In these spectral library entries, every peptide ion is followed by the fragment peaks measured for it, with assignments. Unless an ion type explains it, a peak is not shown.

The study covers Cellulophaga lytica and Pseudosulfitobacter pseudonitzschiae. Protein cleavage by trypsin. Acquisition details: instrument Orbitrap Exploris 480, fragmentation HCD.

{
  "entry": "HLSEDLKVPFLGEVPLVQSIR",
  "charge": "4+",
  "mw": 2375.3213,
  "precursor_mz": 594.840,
  "peak_list": [[102.055,108,"imm. E"],[110.071,65,"imm. H"],[120.080,68,"imm. F"],[175.120,68,"y1"],[183.150,157,"int(PL-CO)"],[211.144,118,"int(PL)"],[217.134,103,"int(PF-CO)"],[223.157,68,"a2"],[245.130,144,"int(PF)"],[251.151,206,"b2"],[358.213,87,"y3-NH3"],[375.235,100,"y3"],[406.753,654,"y7^2+"],[503.296,282,"y4"],[544.275,74,"int(PFLGE)"],[582.258,64,"b5"],[583.811,204,"b10^2+"],[602.361,389,"y5"],[640.355,76,"b11^2+"],[668.865,171,"b12^2+"],[695.334,118,"b6"],[715.447,195,"y6"],[724.376,69,"b13-H2O^2+"],[733.388,506,"b13^2+"],[782.928,152,"b14^2+"],[812.500,1000,"y7"],[922.505,92,"b8"]]
}
Confidence: 99%

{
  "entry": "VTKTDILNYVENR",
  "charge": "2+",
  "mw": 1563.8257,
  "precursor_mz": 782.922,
  "peak_list": [[173.128,119,"a2"],[175.119,59,"y1"],[201.123,77,"b2"],[212.140,47,"int(TK-H2O)"],[230.150,219,"int(TK)"],[289.162,181,"y2"],[311.210,24,"b3-H2O"],[329.218,74,"b3"],[330.166,28,"int(TDI)"],[345.176,29,"int(KTD)"],[412.256,56,"b4-H2O"],[418.202,91,"y3"],[430.267,160,"b4"],[446.227,29,"int(TKTD)"],[458.260,62,"int(KTDI)"],[517.273,135,"y4"],[527.283,43,"b5-H2O"],[545.294,162,"b5"],[630.384,43,"a6"],[640.369,40,"b6-H2O"],[658.374,118,"b6"],[673.856,68,"y11-H2O^2+"],[674.347,91,"y11-NH3^2+"],[680.337,188,"y5"],[682.862,689,"y11^2+"],[724.382,102,"y12-H2O^2+"],[733.385,318,"y12^2+"],[753.452,20,"b7-H2O"],[771.458,74,"b7"],[773.917,181,"prec-H2O^2+"],[777.362,27,"y6-NH3"],[794.380,480,"y6"],[885.508,29,"b8"],[907.466,662,"y7"],[1003.520,24,"y8-NH3"],[1020.548,349,"y8"],[1048.566,23,"b9"],[1135.576,589,"y9"],[1218.620,107,"y10-H2O"],[1219.601,65,"y10-NH3"],[1236.623,1000,"y10"],[1276.668,25,"b11"],[1364.713,172,"y11"],[1465.761,23,"y12"]]
}
Confidence: 99%

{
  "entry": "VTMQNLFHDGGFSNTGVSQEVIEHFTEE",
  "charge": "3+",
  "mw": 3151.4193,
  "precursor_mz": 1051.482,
  "peak_list": [[104.053,189,"imm. M"],[110.071,144,"imm. H"],[120.081,190,"imm. F"],[148.061,191,"y1"],[173.129,272,"a2"],[183.112,99,"b2-H2O"],[201.124,310,"b2"],[216.098,321,"int(NT)"],[231.097,112,"int(TE)"],[259.092,421,"y2-H2O"],[260.106,136,"int(MQ)"],[277.103,138,"y2"],[285.135,116,"int(FH)"],[314.152,164,"b3-H2O"],[345.139,151,"int(SQE)"],[380.195,103,"int(IEH)"],[460.224,102,"b4"],[644.264,112,"y5-H2O"],[662.278,509,"y5"],[687.344,107,"b6"],[773.312,142,"y6-H2O"],[791.321,324,"y6"],[816.366,124,"b15-H2O^2+"],[816.868,149,"b15-NH3^2+"],[825.373,133,"b15^2+"],[825.875,205,"b15^2+ isotope"],[844.879,149,"b16-H2O^2+"],[845.378,257,"b16-NH3^2+"],[853.889,114,"b16^2+"],[854.385,164,"b16^2+ isotope"],[886.395,145,"y7-H2O"],[894.915,110,"b17-NH3^2+"],[904.408,516,"y7"],[971.471,194,"b8"],[985.457,143,"y8-H2O"],[1003.472,388,"y8"],[1086.498,148,"b9"],[1114.510,105,"y9-H2O"],[1132.516,342,"y9"],[1200.551,259,"b11"],[1243.550,155,"y10-NH3"],[1260.578,155,"y10"],[1329.596,144,"b12-H2O"],[1330.596,203,"b12-NH3"],[1347.612,984,"b12"],[1348.610,1000,"b12 isotope"],[1417.637,106,"b13-NH3"],[1503.699,258,"y13"]]
}
Confidence: 99%

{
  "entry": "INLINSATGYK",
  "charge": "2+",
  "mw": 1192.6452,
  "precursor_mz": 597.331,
  "peak_list": [[129.102,61,"y1-H2O"],[130.087,14,"y1-NH3"],[147.113,45,"y1"],[199.181,80,"int(LI-CO)"],[200.139,176,"a2"],[202.084,15,"int(NS)"],[211.107,137,"b2-NH3"],[227.176,25,"int(LI)"],[228.134,979,"b2"],[273.120,15,"int(NSA)"],[310.178,36,"y2"],[324.190,20,"b3-NH3"],[341.218,372,"b3"],[367.197,121,"y3"],[374.169,16,"int(NSAT)"],[450.240,15,"y4-H2O"],[468.245,175,"y4"],[521.273,12,"y5-H2O"],[531.784,14,"y10-H2O^2+"],[539.286,89,"y5"],[626.315,188,"y6"],[722.347,46,"y7-H2O"],[723.329,93,"y7-NH3"],[740.358,1000,"y7"],[836.418,31,"y8-NH3"],[853.442,731,"y8"],[948.522,28,"y9-H2O"],[949.505,29,"y9-NH3"],[966.527,578,"y9"],[1063.541,74,"y10-NH3"],[1080.571,302,"y10"]]
}
Confidence: 99%

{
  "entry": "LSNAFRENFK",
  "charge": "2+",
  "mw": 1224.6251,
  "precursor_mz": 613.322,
  "peak_list": [[120.081,406,"imm. F"],[129.102,434,"y1-H2O"],[130.086,256,"y1-NH3"],[147.113,445,"y1"],[173.129,303,"a2"],[201.123,266,"b2"],[202.082,67,"int(SN)"],[273.118,63,"int(SNA)"],[294.182,283,"y2"],[297.156,73,"b3-H2O"],[315.167,101,"b3"],[386.203,69,"b4"],[408.224,88,"y3"],[456.239,85,"y7^2+"],[504.748,93,"y8-NH3^2+"],[513.262,555,"y8^2+"],[537.266,56,"y4"],[548.264,125,"y9-NH3^2+"],[556.778,1000,"y9^2+"],[604.310,242,"prec-H2O^2+"],[604.806,311,"prec-NH3^2+"],[676.347,73,"y5-NH3"],[689.376,60,"b6"],[693.370,125,"y5"],[790.418,63,"a7"],[818.412,122,"b7"],[823.409,116,"y6-NH3"],[840.437,424,"y6"],[894.451,111,"y7-NH3"],[904.466,90,"a8"],[911.475,401,"y7"],[932.458,494,"b8"],[1008.489,205,"y8-NH3"],[1025.517,597,"y8"],[1051.531,343,"a9"],[1079.527,305,"b9"],[1094.541,95,"y9-H2O"],[1095.524,230,"y9-NH3"],[1112.550,647,"y9"]]
}
Confidence: 99%